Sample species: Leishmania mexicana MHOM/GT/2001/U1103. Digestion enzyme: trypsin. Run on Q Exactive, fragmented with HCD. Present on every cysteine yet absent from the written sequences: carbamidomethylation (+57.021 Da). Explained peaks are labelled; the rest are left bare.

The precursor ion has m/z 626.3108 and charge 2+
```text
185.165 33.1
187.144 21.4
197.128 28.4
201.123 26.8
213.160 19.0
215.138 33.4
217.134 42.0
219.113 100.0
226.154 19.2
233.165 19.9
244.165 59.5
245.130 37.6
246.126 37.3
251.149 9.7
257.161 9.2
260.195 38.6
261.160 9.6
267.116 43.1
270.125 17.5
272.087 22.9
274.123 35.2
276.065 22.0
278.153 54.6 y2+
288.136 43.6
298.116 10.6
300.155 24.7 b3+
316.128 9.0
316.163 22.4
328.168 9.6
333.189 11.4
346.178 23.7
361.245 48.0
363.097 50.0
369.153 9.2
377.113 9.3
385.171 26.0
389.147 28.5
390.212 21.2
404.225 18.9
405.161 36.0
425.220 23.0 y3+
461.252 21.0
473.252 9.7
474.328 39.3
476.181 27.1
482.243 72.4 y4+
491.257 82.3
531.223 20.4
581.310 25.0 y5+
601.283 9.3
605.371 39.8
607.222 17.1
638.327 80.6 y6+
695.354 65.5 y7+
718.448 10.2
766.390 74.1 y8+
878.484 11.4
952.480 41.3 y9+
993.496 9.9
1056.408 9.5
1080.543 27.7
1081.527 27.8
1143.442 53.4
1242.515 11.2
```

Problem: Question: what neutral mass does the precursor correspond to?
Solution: Neutral mass = 2 × (m/z − 1.00728) = 1250.607 Da.

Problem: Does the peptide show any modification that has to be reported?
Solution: No.

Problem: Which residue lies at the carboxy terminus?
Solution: K, lysine.

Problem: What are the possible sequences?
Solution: AVEWAGGVGFMK (99%)

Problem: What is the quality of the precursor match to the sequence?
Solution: -3.8 ppm, based on a calculated m/z of 626.3132.

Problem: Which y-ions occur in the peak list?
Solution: y2, y3, y4, y5, y6, y7, y8 and y9.

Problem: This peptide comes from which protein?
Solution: Short/branched chain specific acyl-CoA dehydrogenase, mitochondrial (LMXM_34_2730, E9B6F2), residues 354 to 365.

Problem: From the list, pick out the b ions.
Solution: b3.